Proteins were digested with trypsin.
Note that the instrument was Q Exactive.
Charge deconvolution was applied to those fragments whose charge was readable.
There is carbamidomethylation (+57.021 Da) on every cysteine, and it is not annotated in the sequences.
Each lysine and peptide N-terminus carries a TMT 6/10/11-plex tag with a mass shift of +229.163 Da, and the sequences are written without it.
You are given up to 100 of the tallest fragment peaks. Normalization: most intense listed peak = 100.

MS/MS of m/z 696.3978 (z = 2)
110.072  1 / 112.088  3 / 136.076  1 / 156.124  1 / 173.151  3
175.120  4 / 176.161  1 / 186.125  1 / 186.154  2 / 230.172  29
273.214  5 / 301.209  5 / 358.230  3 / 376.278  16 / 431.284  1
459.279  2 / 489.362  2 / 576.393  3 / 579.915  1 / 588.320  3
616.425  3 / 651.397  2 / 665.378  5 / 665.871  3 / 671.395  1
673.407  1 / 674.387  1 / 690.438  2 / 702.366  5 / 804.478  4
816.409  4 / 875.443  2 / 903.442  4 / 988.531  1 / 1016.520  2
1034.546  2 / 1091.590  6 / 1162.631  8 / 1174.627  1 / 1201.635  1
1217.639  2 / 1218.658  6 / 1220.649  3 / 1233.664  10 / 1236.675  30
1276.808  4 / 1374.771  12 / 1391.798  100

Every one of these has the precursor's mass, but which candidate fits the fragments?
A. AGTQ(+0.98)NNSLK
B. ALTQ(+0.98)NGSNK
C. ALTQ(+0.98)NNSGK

The answer is A, AGTQ(+0.98)NNSLK.

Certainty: 0.99
Peak labels:
* 1391.798 = precursor
* 230.172 = cleaved tag
* 376.278 = y1
* 1091.590 = y8
* 273.214 = a1
* 702.366 = b5
* 301.209 = b1
* 804.478 = y5
* 903.442 = b7
* 816.409 = b6
* 576.393 = y3
* 588.320 = b4
* 358.230 = b2
* 489.362 = y2
* 459.279 = b3
* 690.438 = y4
* 1016.520 = b8
* 875.443 = a7
* 431.284 = a3
* 988.531 = a8
* 673.407 = y4-NH3